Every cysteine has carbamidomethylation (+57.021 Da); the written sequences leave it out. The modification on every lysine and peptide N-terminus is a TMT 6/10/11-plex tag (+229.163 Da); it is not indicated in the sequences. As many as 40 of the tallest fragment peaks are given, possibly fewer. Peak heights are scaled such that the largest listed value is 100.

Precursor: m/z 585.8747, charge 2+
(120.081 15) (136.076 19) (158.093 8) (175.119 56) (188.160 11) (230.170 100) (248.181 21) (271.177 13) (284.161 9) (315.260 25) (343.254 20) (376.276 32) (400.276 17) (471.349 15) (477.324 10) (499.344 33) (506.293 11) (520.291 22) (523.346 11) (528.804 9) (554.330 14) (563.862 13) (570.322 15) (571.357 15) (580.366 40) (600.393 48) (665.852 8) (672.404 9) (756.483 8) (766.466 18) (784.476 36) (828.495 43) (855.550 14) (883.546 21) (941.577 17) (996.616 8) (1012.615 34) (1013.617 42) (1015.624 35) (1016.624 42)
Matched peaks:
y1 +R 175.12
y5 571.36
y6 +T 672.40
y8 +GV 828.50
b1 +L 343.25
b2 +G 400.28
b3 +V 499.34
b4 +T 600.39
b6 +PS 784.48
b7 +V 883.55
y1-NH3 158.09
y2-NH3 271.18
y5-NH3 554.33
b6-H2O 766.47
a1 315.26
a3 471.35
a6 756.48
a7 855.55
internal-PSV 284.16
intact tag 230.17
Candidates:
* LGVTPSVIR [confident]
Mass error: +1.2 ppm
Matched intensity: 56%
Protein match: Tripeptidyl-peptidase 1 (TPP1, O14773)
Organism: Homo sapiens
Precursor neutral mass: 1169.735 Da
Cleavage: one end was not made by the enzyme

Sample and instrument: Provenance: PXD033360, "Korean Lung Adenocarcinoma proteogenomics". The material is from Homo sapiens. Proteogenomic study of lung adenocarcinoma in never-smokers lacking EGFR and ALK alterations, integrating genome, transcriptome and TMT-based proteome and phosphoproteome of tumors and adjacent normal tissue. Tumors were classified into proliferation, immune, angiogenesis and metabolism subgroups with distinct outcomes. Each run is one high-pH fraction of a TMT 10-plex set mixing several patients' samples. The digesting enzyme was trypsin. Precursors were fragmented using HCD; instrument: Q Exactive.